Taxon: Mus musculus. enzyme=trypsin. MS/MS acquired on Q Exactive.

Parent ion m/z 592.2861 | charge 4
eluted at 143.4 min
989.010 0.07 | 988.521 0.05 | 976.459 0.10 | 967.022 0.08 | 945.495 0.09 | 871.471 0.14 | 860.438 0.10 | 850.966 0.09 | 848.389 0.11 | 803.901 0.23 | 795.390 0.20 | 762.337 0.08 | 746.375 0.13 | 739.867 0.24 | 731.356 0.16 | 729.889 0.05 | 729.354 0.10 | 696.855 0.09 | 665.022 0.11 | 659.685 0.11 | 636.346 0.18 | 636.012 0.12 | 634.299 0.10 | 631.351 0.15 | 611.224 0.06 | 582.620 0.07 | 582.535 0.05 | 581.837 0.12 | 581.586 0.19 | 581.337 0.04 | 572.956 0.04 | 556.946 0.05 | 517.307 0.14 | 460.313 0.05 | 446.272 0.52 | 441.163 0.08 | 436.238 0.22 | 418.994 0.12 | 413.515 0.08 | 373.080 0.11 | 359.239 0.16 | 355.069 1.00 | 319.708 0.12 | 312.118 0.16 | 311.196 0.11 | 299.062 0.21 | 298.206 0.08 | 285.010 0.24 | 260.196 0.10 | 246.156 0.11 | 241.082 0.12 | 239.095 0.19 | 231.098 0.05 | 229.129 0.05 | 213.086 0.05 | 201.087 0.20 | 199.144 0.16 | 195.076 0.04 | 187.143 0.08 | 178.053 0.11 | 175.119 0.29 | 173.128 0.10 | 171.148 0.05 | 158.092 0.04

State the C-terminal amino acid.
Arginine (R)

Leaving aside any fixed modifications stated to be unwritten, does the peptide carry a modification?
No, none to report.

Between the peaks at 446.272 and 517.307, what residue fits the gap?
Here the gap is 71.035, a match for alanine (A) with its residue mass of 71.037.

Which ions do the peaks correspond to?
446.272 y(4), 175.119 y(1), 739.867 y(13)^2, 803.901 y(14)^2, 795.390 y(14)-NH3^2, 312.118 b(3)-H2O, 359.239 y(3), 731.356 y(13)-NH3^2, 631.351 y(6), 517.307 y(5), 746.375 y(7), 241.082 b(2)-H2O, 246.156 y(2), 860.438 y(15)^2, 729.354 y(7)-NH3, 441.163 b(4)-H2O, 231.098 a(2), 229.129 y(2)-NH3, 158.092 y(1)-NH3

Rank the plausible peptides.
{"EEAESTLQSFRQDVDNASLAR": "very strong"}

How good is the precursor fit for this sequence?
Calculated m/z 592.2859 implies an error of +0.3 ppm.

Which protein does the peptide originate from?
Vimentin (Vim, P20152), residues 197 to 217.

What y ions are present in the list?
y1, y2, y3, y4, y5, y6, y7, y13, y14 and y15.